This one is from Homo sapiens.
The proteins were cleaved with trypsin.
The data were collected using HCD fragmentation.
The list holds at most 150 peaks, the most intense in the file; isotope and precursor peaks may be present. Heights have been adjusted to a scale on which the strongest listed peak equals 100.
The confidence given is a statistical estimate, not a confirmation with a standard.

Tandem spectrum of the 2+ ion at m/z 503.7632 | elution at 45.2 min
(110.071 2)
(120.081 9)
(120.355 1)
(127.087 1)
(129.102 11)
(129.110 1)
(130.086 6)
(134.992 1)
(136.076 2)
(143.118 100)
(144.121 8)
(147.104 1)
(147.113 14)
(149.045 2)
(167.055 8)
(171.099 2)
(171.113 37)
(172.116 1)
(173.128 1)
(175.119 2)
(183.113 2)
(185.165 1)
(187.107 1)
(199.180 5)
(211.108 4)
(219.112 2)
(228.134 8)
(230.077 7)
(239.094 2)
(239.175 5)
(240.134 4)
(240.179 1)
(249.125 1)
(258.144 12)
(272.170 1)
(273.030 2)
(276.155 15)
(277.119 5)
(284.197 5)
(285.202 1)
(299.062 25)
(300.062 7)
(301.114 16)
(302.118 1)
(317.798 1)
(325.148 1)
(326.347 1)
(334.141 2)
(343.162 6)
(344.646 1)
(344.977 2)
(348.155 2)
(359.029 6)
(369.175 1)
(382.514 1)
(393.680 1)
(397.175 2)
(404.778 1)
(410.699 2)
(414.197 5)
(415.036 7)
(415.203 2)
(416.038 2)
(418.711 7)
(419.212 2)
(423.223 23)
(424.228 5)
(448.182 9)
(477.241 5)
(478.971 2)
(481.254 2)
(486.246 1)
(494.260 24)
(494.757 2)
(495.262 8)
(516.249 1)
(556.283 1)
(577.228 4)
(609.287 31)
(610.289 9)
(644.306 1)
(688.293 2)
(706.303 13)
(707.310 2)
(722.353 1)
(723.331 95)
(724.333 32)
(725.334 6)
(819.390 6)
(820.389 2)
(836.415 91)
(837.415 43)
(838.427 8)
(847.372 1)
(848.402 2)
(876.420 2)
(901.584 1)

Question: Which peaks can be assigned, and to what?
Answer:
147.113 y1 +K
276.155 y2 +Q(+0.98)
423.223 y3 +F
494.260 y4 +A
609.287 y5 +D
723.331 y6 +N
836.415 y7 +L
418.711 y7^2+
171.113 b2 +GL
284.197 b3 +L
129.102 y1-H2O
130.086 y1-NH3
258.144 y2-H2O
706.303 y6-NH3
819.390 y7-NH3
143.118 a2
219.112 int(AF)
228.134 int(LN)
230.077 int(ND)
249.125 int(FQ(+0.98)-CO)
277.119 int(FQ(+0.98))
301.114 int(NDA)
334.141 int(DAF)
343.162 int(LND)
348.155 int(AFQ(+0.98))
414.197 int(LNDA)
448.182 int(NDAF)
120.081 imm(F)
144.121 a2 M+1
172.116 b2 M+1
285.202 b3 M+1
302.118 int(NDA) M+1
415.203 int(LNDA) M+1
419.212 y7^2+ M+1
424.228 y3 M+1
495.262 y4 M+1
610.289 y5 M+1
707.310 y6-NH3 M+1
724.333 y6 M+1
725.334 y6 M+2
820.389 y7-NH3 M+1
837.415 y7 M+1

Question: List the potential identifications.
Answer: GLLNDAFQ(+0.98)K (confidence 0.99)